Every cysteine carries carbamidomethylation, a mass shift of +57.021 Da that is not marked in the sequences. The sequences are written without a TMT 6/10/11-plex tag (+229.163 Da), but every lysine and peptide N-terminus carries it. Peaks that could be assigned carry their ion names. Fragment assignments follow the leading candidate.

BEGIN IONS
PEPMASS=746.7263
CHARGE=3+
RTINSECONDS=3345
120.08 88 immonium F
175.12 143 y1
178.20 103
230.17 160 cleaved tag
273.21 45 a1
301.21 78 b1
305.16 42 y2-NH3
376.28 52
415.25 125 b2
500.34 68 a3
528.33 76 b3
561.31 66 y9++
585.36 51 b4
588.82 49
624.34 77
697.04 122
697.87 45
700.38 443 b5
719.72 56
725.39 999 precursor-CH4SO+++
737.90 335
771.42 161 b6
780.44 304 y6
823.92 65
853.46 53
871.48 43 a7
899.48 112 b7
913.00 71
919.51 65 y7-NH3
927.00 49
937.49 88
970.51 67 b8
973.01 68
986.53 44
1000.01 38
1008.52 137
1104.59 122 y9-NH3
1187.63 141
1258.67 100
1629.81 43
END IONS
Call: ANIGDAQAM[Oxidation]GQRPITFFR [99%]
Mods: oxidation on M9; Precursor mass error: -0.3 ppm; Share of listed intensity explained: 65%; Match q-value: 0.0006; From protein: Alanine aminotransferase 1 (Gpt, Q8QZR5); Protein positions: 66-83; Observed mass: 2237.157 Da

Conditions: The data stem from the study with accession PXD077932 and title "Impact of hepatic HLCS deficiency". The biological source of the sample is Mus musculus. Experimental condition: run type: fraction series; material: liver; genotype: Hlcs floxed; time: 24 h fasted; tmt mix: eGFP-injected control and iCre-injected Hlcs liver knockout; fraction: 7. Digestion was done with trypsin. How were the spectra acquired? On Orbitrap Fusion Lumos, using HCD.